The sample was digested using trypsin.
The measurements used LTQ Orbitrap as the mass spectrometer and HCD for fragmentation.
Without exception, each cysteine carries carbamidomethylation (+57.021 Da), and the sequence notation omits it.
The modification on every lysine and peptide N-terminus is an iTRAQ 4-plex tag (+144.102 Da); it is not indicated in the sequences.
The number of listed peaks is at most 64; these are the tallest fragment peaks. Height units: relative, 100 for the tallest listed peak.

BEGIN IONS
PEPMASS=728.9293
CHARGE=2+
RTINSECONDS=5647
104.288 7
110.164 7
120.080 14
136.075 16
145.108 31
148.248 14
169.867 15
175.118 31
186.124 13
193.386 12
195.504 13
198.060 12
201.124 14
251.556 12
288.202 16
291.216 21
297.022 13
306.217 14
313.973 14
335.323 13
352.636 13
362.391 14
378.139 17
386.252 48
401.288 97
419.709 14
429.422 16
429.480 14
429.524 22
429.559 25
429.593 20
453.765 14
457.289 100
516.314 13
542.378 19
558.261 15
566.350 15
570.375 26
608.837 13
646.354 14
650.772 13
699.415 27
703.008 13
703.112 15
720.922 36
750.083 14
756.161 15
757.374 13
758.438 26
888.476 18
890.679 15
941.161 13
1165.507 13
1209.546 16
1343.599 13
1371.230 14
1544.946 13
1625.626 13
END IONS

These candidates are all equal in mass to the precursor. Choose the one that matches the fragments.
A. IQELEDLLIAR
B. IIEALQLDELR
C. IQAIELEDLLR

C (IQAIELEDLLR).

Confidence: 0.99
What each peak is: y1 (175.118); y2 (288.202); y3 (401.288); y4 (516.314); y6 (758.438); b2 (386.252); b3 (457.289); b4 (570.375); b5 (699.415); a4 (542.378); cleaved tag (145.108)